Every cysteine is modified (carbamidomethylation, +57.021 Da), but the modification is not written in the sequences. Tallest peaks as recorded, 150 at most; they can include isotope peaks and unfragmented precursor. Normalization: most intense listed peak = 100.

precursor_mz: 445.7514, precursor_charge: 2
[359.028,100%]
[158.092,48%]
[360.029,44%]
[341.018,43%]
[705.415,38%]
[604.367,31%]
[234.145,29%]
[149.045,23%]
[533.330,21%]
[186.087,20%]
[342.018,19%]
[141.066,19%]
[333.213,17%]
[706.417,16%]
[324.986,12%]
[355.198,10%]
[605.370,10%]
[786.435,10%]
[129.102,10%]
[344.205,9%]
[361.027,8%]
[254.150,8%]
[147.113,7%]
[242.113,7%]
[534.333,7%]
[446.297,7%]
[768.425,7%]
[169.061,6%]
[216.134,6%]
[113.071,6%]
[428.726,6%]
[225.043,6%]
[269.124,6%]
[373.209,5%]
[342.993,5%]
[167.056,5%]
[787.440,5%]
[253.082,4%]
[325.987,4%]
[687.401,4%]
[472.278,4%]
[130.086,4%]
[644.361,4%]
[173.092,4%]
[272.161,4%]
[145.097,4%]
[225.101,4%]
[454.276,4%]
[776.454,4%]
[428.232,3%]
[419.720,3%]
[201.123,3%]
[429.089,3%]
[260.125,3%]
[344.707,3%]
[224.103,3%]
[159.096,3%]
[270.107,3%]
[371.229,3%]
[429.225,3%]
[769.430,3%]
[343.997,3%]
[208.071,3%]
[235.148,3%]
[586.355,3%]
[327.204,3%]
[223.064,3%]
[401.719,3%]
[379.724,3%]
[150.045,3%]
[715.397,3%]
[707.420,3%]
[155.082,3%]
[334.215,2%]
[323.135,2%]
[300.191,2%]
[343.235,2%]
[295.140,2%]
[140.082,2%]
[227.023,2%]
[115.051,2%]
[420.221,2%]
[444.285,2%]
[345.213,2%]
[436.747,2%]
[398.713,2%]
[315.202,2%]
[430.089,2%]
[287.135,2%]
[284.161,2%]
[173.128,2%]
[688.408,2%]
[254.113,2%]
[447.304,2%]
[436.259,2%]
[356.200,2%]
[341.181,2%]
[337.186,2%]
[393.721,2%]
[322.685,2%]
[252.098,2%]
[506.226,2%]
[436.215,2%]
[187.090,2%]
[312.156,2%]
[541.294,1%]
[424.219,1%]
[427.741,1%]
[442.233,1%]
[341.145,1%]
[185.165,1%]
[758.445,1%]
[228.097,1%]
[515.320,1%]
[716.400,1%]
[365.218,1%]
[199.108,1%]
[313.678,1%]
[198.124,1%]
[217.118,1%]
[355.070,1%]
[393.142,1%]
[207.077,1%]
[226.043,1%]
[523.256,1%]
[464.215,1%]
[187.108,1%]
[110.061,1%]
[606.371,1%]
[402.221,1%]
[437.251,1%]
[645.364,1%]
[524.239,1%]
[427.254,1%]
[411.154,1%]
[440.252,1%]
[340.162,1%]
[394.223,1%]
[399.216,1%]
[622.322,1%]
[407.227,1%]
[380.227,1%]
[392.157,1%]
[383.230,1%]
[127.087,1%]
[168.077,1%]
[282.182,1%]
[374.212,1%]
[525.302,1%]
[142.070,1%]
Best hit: NATASLVSK, probability 99%
Monoisotopic mass: 889.4869 Da; Mass error: +1.5 ppm; Share of listed intensity explained: 43%; Bonds covered: 7 of 8; Protein: Uroporphyrinogen-III synthase (Mgu, P10746); Residues: 101-109; Precursor neutral mass: 889.488 Da; Order not fixed by the main ion series: S5-L6
Ions assigned: 147.113 -> y1, 234.145 -> y2, 333.213 -> y3, 533.330 -> y5, 604.367 -> y6, 705.415 -> y7, 776.454 -> y8, 186.087 -> b2, 287.135 -> b3, 129.102 -> y1-H2O, 130.086 -> y1-NH3, 216.134 -> y2-H2O, 217.118 -> y2-NH3, 315.202 -> y3-H2O, 515.320 -> y5-H2O, 586.355 -> y6-H2O, 687.401 -> y7-H2O, 344.205 -> y7-H2O^2, 758.445 -> y8-H2O, 379.724 -> y8-H2O^2, 168.077 -> b2-H2O, 169.061 -> b2-NH3, 269.124 -> b3-H2O, 270.107 -> b3-NH3, 340.162 -> b4-H2O, 341.145 -> b4-NH3, 158.092 -> a2, 436.747 -> precursor-H2O^2, 242.113 -> int(TAS-H2O), 254.150 -> int(ASL-H2O), 260.125 -> int(TAS), 272.161 -> int(ASL), 282.182 -> int(SLV-H2O), 300.191 -> int(SLV), 371.229 -> int(ASLV), 373.209 -> int(TASL), 159.096 -> a2 iso1, 187.090 -> b2 iso1, 235.148 -> y2 iso1, 334.215 -> y3 iso1, 344.707 -> y7-H2O^2 iso1, 374.212 -> int(TASL) iso1, 380.227 -> y8-H2O^2 iso1, 437.251 -> precursor-H2O^2 iso1, 534.333 -> y5 iso1, 605.370 -> y6 iso1, 606.371 -> y6 iso2, 688.408 -> y7-H2O iso1, 706.417 -> y7 iso1, 707.420 -> y7 iso2

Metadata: The specimen is from Homo sapiens. Tandem mass spectra were obtained by HCD.